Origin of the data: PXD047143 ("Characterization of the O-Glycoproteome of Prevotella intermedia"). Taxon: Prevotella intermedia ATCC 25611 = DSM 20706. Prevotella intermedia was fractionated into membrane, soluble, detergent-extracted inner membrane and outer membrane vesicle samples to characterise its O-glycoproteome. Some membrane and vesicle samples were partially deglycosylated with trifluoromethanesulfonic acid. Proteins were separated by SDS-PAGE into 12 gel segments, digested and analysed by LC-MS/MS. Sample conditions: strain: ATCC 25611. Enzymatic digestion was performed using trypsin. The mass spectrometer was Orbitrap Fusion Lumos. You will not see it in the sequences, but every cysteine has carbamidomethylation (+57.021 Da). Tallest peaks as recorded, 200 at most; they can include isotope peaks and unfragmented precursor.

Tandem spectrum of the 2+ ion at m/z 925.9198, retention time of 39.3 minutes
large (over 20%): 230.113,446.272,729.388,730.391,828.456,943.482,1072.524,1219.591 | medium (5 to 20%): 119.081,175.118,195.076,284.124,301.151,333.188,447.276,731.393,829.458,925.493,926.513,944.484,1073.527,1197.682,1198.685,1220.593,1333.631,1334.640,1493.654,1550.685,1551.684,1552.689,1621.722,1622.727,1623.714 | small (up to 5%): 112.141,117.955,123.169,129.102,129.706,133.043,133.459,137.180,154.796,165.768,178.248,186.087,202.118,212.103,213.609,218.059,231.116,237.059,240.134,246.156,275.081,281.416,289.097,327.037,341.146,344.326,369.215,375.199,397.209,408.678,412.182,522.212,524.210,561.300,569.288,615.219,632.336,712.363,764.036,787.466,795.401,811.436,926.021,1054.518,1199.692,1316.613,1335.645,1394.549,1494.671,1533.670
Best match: TQAGCNFEDVPADLSAR (99%)
Modified residues: only the fixed ones; Calculated mass: 1849.8265 Da; Share of listed intensity explained: 82%; Bond coverage: 15 of 16; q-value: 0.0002; Observed mass: 1849.825 Da; Cleavage: one end was not made by the enzyme; Residues the ladder does not order: T1-Q2
Fragment matches: 133.043 immonium C(cam), 175.118 y1, 202.118 a2, 212.103 b2-H2O, 218.059 internal GC, 230.113 b2, 231.116 b2 13C, 246.156 y2, 275.081 internal CN, 284.124 b3-NH3, 289.097 internal AGC, 301.151 b3, 333.188 y3, 341.146 b4-NH3, 397.209 internal PADL, 446.272 y4, 447.276 y4 13C, 561.300 y5, 615.219 b6-NH3, 632.336 y6, 712.363 y7-NH3, 729.388 y7, 730.391 y7 13C, 731.393 y7 13C2, 811.436 y8-NH3, 828.456 y8, 829.458 y8 13C, 943.482 y9, 944.484 y9 13C, 1054.518 y10-H2O, 1072.524 y10, 1073.527 y10 13C, 1219.591 y11, 1220.593 y11 13C, 1316.613 y12-NH3, 1333.631 y12, 1334.640 y12 13C, 1335.645 y12 13C2, 1493.654 y13, 1494.671 y13 13C, 1533.670 y14-NH3, 1550.685 y14, 1551.684 y14 13C, 1552.689 y14 13C2, 1621.722 y15, 1622.727 y15 13C